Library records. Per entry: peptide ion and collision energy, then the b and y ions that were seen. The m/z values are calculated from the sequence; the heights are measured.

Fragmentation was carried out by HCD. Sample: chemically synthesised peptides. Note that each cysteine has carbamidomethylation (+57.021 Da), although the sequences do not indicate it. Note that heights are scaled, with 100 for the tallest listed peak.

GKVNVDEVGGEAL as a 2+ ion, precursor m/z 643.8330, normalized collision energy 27
203.139 100 [y2]
1084.527 88 [b11]
841.441 47 [b8]
132.102 45 [y1]
1155.564 36 [b12]
498.303 34 [b5]
542.767 25 [b11^2]
955.484 22 [b10]
742.373 18 [b7]
446.225 17 [y5]
898.463 17 [b9]
186.124 16 [b2]
578.286 15 [b12^2]
613.330 14 [b6]
545.293 13 [y6]
399.235 8 [b4]
285.192 7 [b3]
478.246 6 [b10^2]
789.362 6 [y8]
332.182 4 [y3]
389.203 3 [y4]
449.735 2 [b9^2]
674.336 2 [y7]
888.431 2 [y9]

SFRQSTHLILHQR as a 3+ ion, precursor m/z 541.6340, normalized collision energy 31
422.707 100 [b7^2]
666.405 80 [y5]
553.320 74 [y4]
479.249 71 [b8^2]
779.489 36 [y6]
440.236 34 [y3]
535.791 27 [b9^2]
707.347 26 [b6]
844.406 23 [b7]
175.119 14 [y1]
458.777 12 [y7^2]
390.248 11 [y6^2]
303.178 9 [y2]
592.333 9 [b10^2]
768.431 7 [y12^2]
220.622 4 [y3^2]
277.164 4 [y4^2]
957.490 4 [b8]
333.706 3 [y5^2]
391.209 3 [b3]
519.267 3 [b4]
606.299 3 [b5]
724.891 3 [b12^2]
1183.658 3 [b10]
509.301 2 [y8^2]
552.817 2 [y9^2]
660.862 2 [b11^2]
916.548 2 [y7]
616.847 1 [y10^2]

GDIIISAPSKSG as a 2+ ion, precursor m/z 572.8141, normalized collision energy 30
286.140 100 [b3]
475.251 74 [y5]
633.320 63 [y7]
746.404 57 [y8]
399.224 53 [b4]
546.288 25 [y6]
859.488 16 [y9]
291.166 10 [y3]
512.308 8 [b5]
163.071 4 [y2]
378.198 4 [y4]
173.056 3 [b2]
599.340 2 [b6]
670.377 2 [b7]

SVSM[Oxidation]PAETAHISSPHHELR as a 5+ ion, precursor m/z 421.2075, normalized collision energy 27
561.285 100 [y15^3]
505.255 55 [y13^3]
554.305 34 [y4]
421.175 32 [b4]
404.879 29 [y10^3]
538.286 29 [y9^2]
481.744 28 [y8^2]
528.934 25 [y14^3]
277.656 24 [y4^2]
187.108 22 [b2]
394.712 21 [y6^2]
792.898 21 [y14^2]
606.815 20 [y10^2]
288.203 18 [y2]
757.379 18 [y13^2]
462.241 17 [y12^3]
274.140 16 [b3]
417.246 16 [y3]
518.228 15 [b5]
962.480 15 [y8]
175.119 13 [y1]
642.334 12 [y11^2]
788.416 10 [y6]
428.558 7 [y11^3]
692.858 7 [y12^2]
691.363 5 [y5]
346.185 4 [y5^2]
841.424 4 [y15^2]
875.448 4 [y7]
1075.564 4 [y9]
438.228 3 [y7^2]

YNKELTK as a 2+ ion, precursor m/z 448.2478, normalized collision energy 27
618.382 100 [y5]
732.425 57 [y6]
366.716 43 [y6^2]
147.113 36 [y1]
248.160 14 [y2]
278.114 14 [b2]
361.245 14 [y3]
490.287 14 [y4]

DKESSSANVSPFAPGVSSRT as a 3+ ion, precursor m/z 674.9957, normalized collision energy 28
703.373 100 [y7]
352.190 69 [y7^2]
1018.532 30 [y10]
509.769 22 [y10^2]
606.321 17 [y6]
774.410 17 [y8]
1005.448 13 [b10]
819.348 12 [b8]
450.231 11 [y4]
503.228 10 [b10^2]
387.709 9 [y8^2]
918.416 8 [b9]
1105.564 7 [y11]
459.712 6 [b9^2]
551.754 6 [b11^2]
553.285 6 [y11^2]
921.479 6 [y9]
410.178 5 [b8^2]
549.299 5 [y5]
1320.607 5 [b13]
460.204 4 [b4]
625.288 4 [b12^2]
660.807 4 [b13^2]
244.129 3 [b2]
373.172 3 [b3]
705.305 3 [b7]
120.066 2 [y1]
363.199 2 [y3]
547.236 2 [b5]
634.268 2 [b6]
1249.570 2 [b12]
890.429 1 [y18^2]

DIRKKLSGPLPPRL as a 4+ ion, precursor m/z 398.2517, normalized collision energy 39
482.309 100 [y4]
385.256 72 [y3]
449.777 57 [b8^2]
241.658 15 [y4^2]
498.303 11 [b9^2]
132.102 10 [y1]
288.203 8 [y2]
370.233 5 [b10^3]
641.409 5 [b5]
554.846 4 [b10^2]
375.237 3 [y7^2]
513.314 3 [b4]
754.493 3 [b6]
229.118 2 [b2]
300.187 2 [b8^3]
321.208 2 [b5^2]
332.538 2 [b9^3]
421.266 2 [b7^2]
475.295 2 [y9^2]
595.393 2 [y5]
898.547 2 [b8]
377.750 1 [b6^2]
841.525 1 [b7]

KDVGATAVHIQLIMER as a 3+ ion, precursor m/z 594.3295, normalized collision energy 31
789.429 100 [y6]
719.895 74 [y13^2]
826.943 66 [y15^2]
440.238 63 [b9^2]
769.430 63 [y14^2]
902.513 60 [y7]
1039.572 49 [y8]
742.409 43 [b8]
661.370 40 [y5]
175.119 31 [y1]
520.289 31 [y8^2]
548.286 23 [y4]
244.129 20 [b2]
655.866 20 [y11^2]
496.780 17 [b10^2]
643.341 17 [b7]
879.468 17 [b9]
343.198 14 [b3]
400.219 14 [b4]
435.202 14 [y3]
560.809 14 [b11^2]
569.824 11 [y9^2]
691.385 11 [y12^2]
617.351 6 [b12^2]
1138.640 6 [y9]

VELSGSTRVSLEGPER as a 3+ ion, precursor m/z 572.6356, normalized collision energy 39
744.394 100 [y14^2]
687.852 79 [y13^2]
229.118 57 [b2]
458.236 46 [y4]
808.916 36 [y15^2]
175.119 33 [y1]
644.336 28 [y12^2]
787.394 23 [y7]
886.463 15 [y8]
572.309 11 [y10^2]
587.278 9 [y5]
700.362 7 [y6]
615.826 6 [y11^2]
830.437 5 [b8]
401.214 4 [y3]
342.202 2 [b3]
521.786 2 [y9^2]
304.162 1 [y2]

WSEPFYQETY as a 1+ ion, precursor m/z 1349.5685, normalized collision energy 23
947.415 100 [y7]
1067.447 36 [b8]
938.404 30 [b7]
1168.495 29 [b9]
810.346 23 [b6]
1076.457 20 [y8]
647.282 10 [b5]
703.293 8 [y5]
540.230 5 [y4]
1163.489 1 [y9]

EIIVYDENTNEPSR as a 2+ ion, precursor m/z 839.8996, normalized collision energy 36
243.134 100 [b2]
1224.513 88 [y10]
1061.449 55 [y9]
359.204 51 [y3]
946.422 49 [y8]
1323.581 42 [y11]
356.218 38 [b3]
817.380 24 [y7]
1436.665 12 [y12]
175.119 10 [y1]
703.337 10 [y6]
602.289 9 [y5]
488.246 8 [y4]
455.286 5 [b4]

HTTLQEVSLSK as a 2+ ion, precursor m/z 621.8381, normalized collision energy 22
239.114 100 [b2]
1004.562 100 [y9]
1105.610 54 [y10]
234.145 27 [y2]
434.261 18 [y4]
533.329 15 [y5]
903.515 14 [y8]
809.415 12 [b7]
790.430 11 [y7]
147.113 10 [y1]
1009.531 10 [b9]
453.246 9 [b4]
662.372 9 [y6]
710.347 9 [b6]
896.447 9 [b8]
1096.563 9 [b10]
347.229 7 [y3]
581.304 7 [b5]
340.162 6 [b3]
553.309 6 [y10^2]
448.727 5 [b8^2]
548.785 5 [b10^2]

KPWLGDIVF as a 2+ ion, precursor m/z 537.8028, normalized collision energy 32
810.451 100 [b7]
166.086 62 [y1]
697.367 39 [b6]
909.519 39 [b8]
265.155 12 [y2]
226.155 4 [b2]
525.318 4 [b4]
412.234 3 [b3]
349.187 2 [b6^2]
582.340 2 [b5]